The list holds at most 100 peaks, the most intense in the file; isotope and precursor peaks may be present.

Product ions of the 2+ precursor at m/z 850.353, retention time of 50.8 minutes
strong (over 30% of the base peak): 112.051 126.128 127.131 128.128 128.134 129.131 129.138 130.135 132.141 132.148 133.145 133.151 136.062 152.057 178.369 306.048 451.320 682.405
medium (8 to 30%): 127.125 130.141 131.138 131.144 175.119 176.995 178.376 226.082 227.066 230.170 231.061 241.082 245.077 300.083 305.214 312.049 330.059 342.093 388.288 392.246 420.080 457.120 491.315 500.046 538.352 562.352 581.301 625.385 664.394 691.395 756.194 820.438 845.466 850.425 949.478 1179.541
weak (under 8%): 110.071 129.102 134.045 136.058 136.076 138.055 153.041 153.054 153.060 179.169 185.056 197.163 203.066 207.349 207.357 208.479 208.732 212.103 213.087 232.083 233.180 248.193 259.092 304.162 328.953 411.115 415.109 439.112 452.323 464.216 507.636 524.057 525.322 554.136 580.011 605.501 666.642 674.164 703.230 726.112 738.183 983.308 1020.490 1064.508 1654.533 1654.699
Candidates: {"[TMTpro]-SVAEEEDDEEED": "85%"}
Mods: a TMTpro tag on the N-terminus
Calculated monoisotopic mass: 1698.6917 Da
Share of listed intensity explained: 44%
Bonds covered: 8 of 11
Protein: Nucleolin (Ncl, P09405)
Location: 238-249
Species: Mus musculus
Termini: one end was not made by the enzyme
Order not shown by the fragments: E9-D12
Labelled peaks:
b1: 392.246
b2: 491.315
b3: 562.352
b4: 691.395
b5: 820.438
b6: 949.478
b7: 1064.508
b8: 1179.541
y2-H2O: 245.077
cleaved tag: 305.214
reporter: 126.128
reporter: 127.125
reporter: 127.131
reporter: 128.128
reporter: 128.134
reporter: 129.131
reporter: 129.138
reporter: 130.135
reporter: 130.141
reporter: 131.138
reporter: 131.144
reporter: 132.141
reporter: 132.148
reporter: 133.145
reporter: 133.151

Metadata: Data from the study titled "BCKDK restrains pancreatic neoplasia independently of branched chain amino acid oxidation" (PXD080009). In terms of species, the sample is from Mus musculus. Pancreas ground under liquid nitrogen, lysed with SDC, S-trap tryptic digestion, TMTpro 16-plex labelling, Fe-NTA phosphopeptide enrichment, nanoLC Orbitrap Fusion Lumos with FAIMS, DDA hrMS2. The sample: material: pancreas tissue; extract: phosphopeptide enrichment (Fe-NTA). The peptides come from proteins digested with trypsin. For these measurements the instrument was Orbitrap Fusion Lumos and fragmentation was done by HCD.